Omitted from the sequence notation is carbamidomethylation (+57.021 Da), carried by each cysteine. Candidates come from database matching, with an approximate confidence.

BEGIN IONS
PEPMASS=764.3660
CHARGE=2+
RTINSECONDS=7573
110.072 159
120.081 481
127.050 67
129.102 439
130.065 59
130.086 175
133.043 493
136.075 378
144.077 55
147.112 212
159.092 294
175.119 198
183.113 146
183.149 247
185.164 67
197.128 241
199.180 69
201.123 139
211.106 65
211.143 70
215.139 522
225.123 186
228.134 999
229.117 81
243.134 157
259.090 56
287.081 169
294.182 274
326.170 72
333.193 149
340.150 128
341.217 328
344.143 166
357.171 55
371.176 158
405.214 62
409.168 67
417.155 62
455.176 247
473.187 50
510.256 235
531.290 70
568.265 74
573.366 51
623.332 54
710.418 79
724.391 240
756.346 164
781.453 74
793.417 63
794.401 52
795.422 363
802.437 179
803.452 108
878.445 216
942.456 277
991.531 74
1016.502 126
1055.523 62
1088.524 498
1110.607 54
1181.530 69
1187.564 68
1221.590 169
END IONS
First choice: ELDDLM[+15.9949]ATLSEFK
How sure: firm
Matched intensity: 39%
Protein: PXN (MEDL_15330, A0A8S3R120)
Position in protein: 102-114
Observed mass: 1526.717 Da
Stretches of unproven order: E1-L2, S10-E11
Marked peaks: 215.139 -> a2; 120.081 -> imm(F); 129.102 -> y1-H2O; 795.422 -> y7; 942.456 -> y8; 294.182 -> y2; 455.176 -> b4-H2O; 724.391 -> y6; 510.256 -> y4; 147.112 -> y1; 225.123 -> b2-H2O; 130.086 -> y1-NH3; 1221.590 -> y11-CH4SO; 344.143 -> int(LDD); 243.134 -> b2; 340.150 -> b3-H2O; 568.265 -> b5-H2O; 405.214 -> y3-H2O; 623.332 -> y5; 473.187 -> b4

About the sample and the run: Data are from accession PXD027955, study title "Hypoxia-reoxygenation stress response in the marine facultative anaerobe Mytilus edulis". Sample from Mytilus edulis. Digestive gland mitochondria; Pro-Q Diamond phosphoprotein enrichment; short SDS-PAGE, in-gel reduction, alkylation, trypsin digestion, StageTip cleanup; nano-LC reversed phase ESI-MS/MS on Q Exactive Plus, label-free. Conditions of this sample: material: digestive gland mitochondria; extract: phosphoprotein enrichment; treatment: hypoxia-reoxygenation (10 min anoxia, 15 min reoxygenation). Proteolysis: trypsin.